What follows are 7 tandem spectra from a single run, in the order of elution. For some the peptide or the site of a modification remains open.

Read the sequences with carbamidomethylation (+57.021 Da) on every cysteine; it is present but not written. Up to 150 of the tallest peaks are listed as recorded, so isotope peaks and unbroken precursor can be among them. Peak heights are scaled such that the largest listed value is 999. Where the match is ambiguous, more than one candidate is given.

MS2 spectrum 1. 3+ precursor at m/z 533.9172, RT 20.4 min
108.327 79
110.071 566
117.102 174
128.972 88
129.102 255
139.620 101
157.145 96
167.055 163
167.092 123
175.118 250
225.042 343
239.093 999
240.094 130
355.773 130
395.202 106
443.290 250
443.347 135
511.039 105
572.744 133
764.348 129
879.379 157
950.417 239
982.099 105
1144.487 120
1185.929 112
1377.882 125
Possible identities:
  VQVEGHAN[+0.9840]NTSGTER 80%
Matched peaks: 175.118 [y1] | 764.348 [y7] | 879.379 [y8] | 1144.487 [y11] | 572.744 [y11++] | 950.417 [b9] | 110.071 [immonium H]

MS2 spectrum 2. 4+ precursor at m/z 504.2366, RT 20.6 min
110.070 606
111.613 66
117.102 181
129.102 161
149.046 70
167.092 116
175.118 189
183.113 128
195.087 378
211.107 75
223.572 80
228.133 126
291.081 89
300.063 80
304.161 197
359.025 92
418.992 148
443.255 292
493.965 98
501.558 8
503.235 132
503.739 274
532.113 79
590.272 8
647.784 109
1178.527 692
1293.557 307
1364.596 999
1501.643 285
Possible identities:
  VQVEGHAN[+0.9840]NTSGTEREER 45%
  VQVEGHANN[+0.9840]TSGTEREER 25%
  VQVEGHANNTSGTER[+0.9840]EER 5%
These differ only in where the modification sits.
Matched peaks for the first candidate: 175.118 [y1] | 304.161 [y2] | 1178.527 [y10] | 1293.557 [y11] | 1364.596 [y12] | 1501.643 [y13] | 228.133 [b2] | 211.107 [b2-NH3] | 167.092 [int GH-CO] | 195.087 [int GH] | 110.070 [immonium H]

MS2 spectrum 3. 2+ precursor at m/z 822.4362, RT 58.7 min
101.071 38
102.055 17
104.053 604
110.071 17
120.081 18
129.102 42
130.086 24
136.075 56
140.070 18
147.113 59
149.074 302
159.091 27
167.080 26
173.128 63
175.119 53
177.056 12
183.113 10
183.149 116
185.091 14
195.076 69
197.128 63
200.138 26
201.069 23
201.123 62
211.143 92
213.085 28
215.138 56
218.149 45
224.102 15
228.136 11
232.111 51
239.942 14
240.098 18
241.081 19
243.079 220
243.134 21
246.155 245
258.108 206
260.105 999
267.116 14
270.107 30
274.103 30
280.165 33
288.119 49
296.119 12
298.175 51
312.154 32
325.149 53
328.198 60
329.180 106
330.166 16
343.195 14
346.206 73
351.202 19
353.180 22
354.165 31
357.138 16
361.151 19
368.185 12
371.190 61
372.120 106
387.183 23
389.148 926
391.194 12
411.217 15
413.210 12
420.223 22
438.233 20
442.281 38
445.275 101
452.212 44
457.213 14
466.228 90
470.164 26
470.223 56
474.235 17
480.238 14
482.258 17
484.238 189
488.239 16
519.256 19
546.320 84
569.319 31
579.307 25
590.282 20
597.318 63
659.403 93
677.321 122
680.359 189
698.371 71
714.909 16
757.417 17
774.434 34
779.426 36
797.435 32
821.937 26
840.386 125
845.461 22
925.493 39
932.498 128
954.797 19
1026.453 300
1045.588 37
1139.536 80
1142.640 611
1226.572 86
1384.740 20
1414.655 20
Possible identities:
  MQEIPLSADLTVQAK 99%
Matched peaks: 147.113 [y1] | 218.149 [y2] | 346.206 [y3] | 445.275 [y4] | 546.320 [y5] | 659.403 [y6] | 774.434 [y7] | 845.461 [y8] | 932.498 [y9] | 1045.588 [y10] | 1142.640 [y11] | 260.105 [b2] | 389.148 [b3] | 129.102 [y1-H2O] | 130.086 [y1-NH3] | 200.138 [y2-H2O] | 201.123 [y2-NH3] | 328.198 [y3-H2O] | 329.180 [y3-NH3] | 757.417 [y7-NH3] | 243.079 [b2-NH3] | 372.120 [b3-NH3] | 232.111 [a2] | 361.151 [a3] | 183.149 [int IP-CO] | 197.128 [int LT-H2O] | 211.143 [int IP] | 215.138 [int LT] | 240.098 [int QE-H2O] | 243.134 [int EI] | 258.108 [int QE] | 274.103 [int SAD] | 280.165 [int PLS-H2O] | 298.175 [int PLS] | 312.154 [int DLT-H2O] | 330.166 [int DLT] | 353.180 [int QEI-H2O] | 371.190 [int QEI] | 387.183 [int LSAD] | 484.238 [int PLSAD] | 597.318 [int PLSADL] | 101.071 [immonium Q] | 102.055 [immonium E] | 104.053 [immonium M]

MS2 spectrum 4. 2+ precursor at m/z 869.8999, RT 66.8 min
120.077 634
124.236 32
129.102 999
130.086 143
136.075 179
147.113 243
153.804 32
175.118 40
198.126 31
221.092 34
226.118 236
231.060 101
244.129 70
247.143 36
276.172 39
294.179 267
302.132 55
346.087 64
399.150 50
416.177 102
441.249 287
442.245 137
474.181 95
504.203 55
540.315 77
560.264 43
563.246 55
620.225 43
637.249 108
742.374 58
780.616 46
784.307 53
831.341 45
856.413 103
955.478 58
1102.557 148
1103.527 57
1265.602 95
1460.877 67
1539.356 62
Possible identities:
  N[+0.9840]DDKYFVNSDVFFK 95%
Matched peaks: 147.113 [y1] | 294.179 [y2] | 441.249 [y3] | 540.315 [y4] | 742.374 [y6] | 856.413 [y7] | 955.478 [y8] | 1102.557 [y9] | 1265.602 [y10] | 231.060 [b2] | 346.087 [b3] | 474.181 [b4] | 637.249 [b5] | 784.307 [b6] | 129.102 [y1-H2O] | 130.086 [y1-NH3] | 276.172 [y2-H2O] | 620.225 [b5-NH3] | 244.129 [int DK] | 247.143 [int FV] | 302.132 [int SDV] | 416.177 [int VNSD] | 136.075 [immonium Y]

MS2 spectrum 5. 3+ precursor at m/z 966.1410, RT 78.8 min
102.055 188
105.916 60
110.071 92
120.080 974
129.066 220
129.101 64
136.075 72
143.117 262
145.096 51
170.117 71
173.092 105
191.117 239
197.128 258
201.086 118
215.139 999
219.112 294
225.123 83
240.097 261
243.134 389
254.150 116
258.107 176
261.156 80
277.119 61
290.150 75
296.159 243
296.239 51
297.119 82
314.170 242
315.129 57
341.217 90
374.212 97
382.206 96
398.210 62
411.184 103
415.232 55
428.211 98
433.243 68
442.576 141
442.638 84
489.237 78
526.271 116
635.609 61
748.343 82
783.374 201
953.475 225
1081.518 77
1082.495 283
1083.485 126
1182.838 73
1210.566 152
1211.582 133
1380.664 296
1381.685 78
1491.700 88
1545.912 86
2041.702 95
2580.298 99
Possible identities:
  EIAFAEGIEQGIEQGIEQGIEQGAHNK isolated at M+1 90%
Matched peaks: 261.156 [y2] | 398.210 [y3] | 526.271 [y5] | 783.374 [y7] | 953.475 [y9] | 1081.518 [y10] | 1210.566 [y11] | 1380.664 [y13] | 243.134 [b2] | 314.170 [b3] | 129.101 [y1-H2O] | 1491.700 [y14-NH3] | 225.123 [b2-H2O] | 296.159 [b3-H2O] | 102.055 [a1] | 215.139 [a2] | 129.066 [int GA] | 173.092 [int AE-CO] | 191.117 [int AF-CO] | 201.086 [int AE] | 219.112 [int AF] | 240.097 [int EQ-H2O] | 258.107 [int EQ] | 290.150 [int AFA] | 297.119 [int EQG-H2O] | 315.129 [int EQG] | 428.211 [int GIEQ] | 110.071 [immonium H] | 120.080 [immonium F]

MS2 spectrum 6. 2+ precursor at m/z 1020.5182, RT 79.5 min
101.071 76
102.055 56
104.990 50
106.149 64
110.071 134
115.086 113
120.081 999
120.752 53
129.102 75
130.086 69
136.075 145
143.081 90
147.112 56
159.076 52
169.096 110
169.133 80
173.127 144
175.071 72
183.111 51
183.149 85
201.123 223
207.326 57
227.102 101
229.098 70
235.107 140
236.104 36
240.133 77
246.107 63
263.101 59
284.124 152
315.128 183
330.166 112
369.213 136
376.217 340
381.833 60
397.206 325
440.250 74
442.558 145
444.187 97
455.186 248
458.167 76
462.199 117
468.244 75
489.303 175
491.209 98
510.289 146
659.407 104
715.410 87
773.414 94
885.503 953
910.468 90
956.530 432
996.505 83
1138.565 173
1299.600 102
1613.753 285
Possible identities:
  SSASFIDDFLAPEGIITQK isolated at M+1 90%
Matched peaks: 147.112 [y1] | 376.217 [y3] | 489.303 [y4] | 659.407 [y6] | 885.503 [y8] | 956.530 [y9] | 175.071 [b2] | 246.107 [b3] | 129.102 [y1-H2O] | 130.086 [y1-NH3] | 315.128 [b4-H2O] | 462.199 [b5-H2O] | 159.076 [int SA] | 169.096 [int AP] | 227.102 [int PE] | 235.107 [int SF] | 263.101 [int DF] | 284.124 [int PEG] | 397.206 [int PEGI] | 491.209 [int FIDD] | 510.289 [int PEGII] | 101.071 [immonium Q] | 102.055 [immonium E] | 120.081 [immonium F]

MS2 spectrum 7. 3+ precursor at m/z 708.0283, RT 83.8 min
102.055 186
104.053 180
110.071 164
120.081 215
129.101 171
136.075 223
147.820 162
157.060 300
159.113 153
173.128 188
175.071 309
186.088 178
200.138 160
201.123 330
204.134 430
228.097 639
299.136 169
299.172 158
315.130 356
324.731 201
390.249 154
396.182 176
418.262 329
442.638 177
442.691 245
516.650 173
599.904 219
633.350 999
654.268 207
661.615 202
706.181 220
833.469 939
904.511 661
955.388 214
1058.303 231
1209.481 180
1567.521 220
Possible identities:
  SSASVEQMVAN[+0.9840]IASISQTLGK 65%
  SSASVEQ[+0.9840]MVANIASISQTLGK 25%
Matched peaks for the first candidate: 204.134 [y2] | 159.113 [y3++] | 418.262 [y4] | 633.350 [y6] | 833.469 [y8] | 904.511 [y9] | 175.071 [b2] | 129.101 [y1-H2O] | 201.123 [y4-NH3++] | 157.060 [b2-H2O] | 228.097 [b3-H2O] | 315.130 [b4-H2O] | 102.055 [immonium E] | 104.053 [immonium M]

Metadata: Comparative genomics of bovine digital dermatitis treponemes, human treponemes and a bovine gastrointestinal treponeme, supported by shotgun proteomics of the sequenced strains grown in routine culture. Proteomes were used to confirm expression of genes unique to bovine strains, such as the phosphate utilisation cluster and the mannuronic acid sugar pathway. Sample conditions: material: cell pellet. Protease: trypsin. Data were collected on Q Exactive.